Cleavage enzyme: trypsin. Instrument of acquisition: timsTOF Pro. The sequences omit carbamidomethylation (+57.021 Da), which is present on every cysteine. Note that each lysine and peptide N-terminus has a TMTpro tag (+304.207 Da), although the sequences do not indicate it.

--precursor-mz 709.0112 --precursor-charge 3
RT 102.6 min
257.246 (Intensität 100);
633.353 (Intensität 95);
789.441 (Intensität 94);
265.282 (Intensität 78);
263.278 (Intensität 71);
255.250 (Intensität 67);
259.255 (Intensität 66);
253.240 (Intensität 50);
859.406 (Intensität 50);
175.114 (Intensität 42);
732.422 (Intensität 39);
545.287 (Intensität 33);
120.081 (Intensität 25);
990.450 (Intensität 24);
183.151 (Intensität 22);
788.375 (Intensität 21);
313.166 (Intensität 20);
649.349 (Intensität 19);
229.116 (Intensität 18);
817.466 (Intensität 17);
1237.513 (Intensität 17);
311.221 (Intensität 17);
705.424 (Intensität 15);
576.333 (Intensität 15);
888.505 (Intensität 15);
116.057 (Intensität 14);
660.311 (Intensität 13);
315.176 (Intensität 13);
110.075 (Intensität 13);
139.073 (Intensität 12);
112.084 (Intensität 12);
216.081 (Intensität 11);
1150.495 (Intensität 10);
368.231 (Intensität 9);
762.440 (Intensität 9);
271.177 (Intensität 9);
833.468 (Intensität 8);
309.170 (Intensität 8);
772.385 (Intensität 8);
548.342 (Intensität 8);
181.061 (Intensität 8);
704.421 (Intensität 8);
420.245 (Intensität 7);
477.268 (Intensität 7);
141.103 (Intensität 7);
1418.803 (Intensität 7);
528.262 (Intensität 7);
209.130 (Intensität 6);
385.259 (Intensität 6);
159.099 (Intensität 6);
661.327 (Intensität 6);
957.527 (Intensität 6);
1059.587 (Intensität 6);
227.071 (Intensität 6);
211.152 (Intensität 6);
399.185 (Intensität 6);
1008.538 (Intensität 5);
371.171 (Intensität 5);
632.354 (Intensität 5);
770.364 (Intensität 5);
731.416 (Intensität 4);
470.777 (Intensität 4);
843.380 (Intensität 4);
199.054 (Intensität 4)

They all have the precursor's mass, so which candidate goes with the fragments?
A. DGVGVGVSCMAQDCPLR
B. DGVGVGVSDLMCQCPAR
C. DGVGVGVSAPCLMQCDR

Answer: A, DGVGVGVSCMAQDCPLR. Matching the b and y ions to the spectrum gives 15 for A, 9 for B and 9 for C.

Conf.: 99%
Peak labels: 271.177 y2-NH3 | 368.231 y3-NH3 | 385.259 y3 | 420.245 b1 | 477.268 b2 | 528.262 y4-NH3 | 545.287 y4 | 548.342 a3 | 576.333 b3 | 633.353 b4 | 660.311 y5 | 732.422 b5 | 770.364 y6-H2O | 788.375 y6 | 789.441 b6 | 859.406 y7 | 888.505 b7 | 957.527 b8-H2O | 990.450 y8 | 1150.495 y9 | 1237.513 y10